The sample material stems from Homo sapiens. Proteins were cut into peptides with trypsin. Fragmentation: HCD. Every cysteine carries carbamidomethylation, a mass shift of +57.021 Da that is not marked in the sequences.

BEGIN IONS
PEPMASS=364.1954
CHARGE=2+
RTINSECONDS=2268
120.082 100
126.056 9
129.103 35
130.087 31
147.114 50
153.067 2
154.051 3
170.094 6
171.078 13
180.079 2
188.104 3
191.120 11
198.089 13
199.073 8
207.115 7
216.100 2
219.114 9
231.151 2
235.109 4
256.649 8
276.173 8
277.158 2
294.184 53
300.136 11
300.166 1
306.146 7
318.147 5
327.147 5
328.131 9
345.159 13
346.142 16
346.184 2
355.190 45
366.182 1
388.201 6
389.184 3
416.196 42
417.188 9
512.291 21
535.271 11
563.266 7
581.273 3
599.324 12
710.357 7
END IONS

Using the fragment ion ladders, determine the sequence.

For precursor m/z 364.1954 and charge 2+: neutral mass 726.376 Da.

Stepping through the y ions from the C-terminus, beginning from water plus a proton (19.018):
y1 147.114: +128.096 = K
y2 294.184: +147.070 = F
y4 512.291: +218.107 = a mass that would fit A + F
y5 599.324: +87.033 = S
Spacing between the final y ion and MH+: 128.06 = Q

b series (read from the N-terminus; start 1.007, a proton):
b2 216.100: +215.093 = a mass that would fit N + T, or Q + S
b ion 581.273: +365.173 = an unread stretch
MH+ - H2O - last b ion: 128.10 = K

Result: QS[218.107]FK, incomplete where a mass is shown.

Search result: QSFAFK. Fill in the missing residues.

- FA: calculated 218.106, observed 218.107
The whole peptide comes to 726.370 Da, against 726.376 measured.

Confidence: strong, 90%
Annotated peaks: 147.11 (y1); 294.18 (y2); 512.29 (y4); 256.65 (y4++); 599.32 (y5); 300.17 (y5++); 216.10 (b2); 581.27 (b5); 129.10 (y1-H2O); 130.09 (y1-NH3); 276.17 (y2-H2O); 277.16 (y2-NH3); 198.09 (b2-H2O); 199.07 (b2-NH3); 345.16 (b3-H2O); 346.14 (b3-NH3); 416.20 (b4-H2O); 563.27 (b5-H2O); 188.10 (a2); 355.19 (precursor-H2O++); 191.12 (int FA-CO); 207.12 (int SF-CO); 219.11 (int FA); 235.11 (int SF); 306.15 (int SFA); 366.18 (int FAF); 120.08 (Imm-F)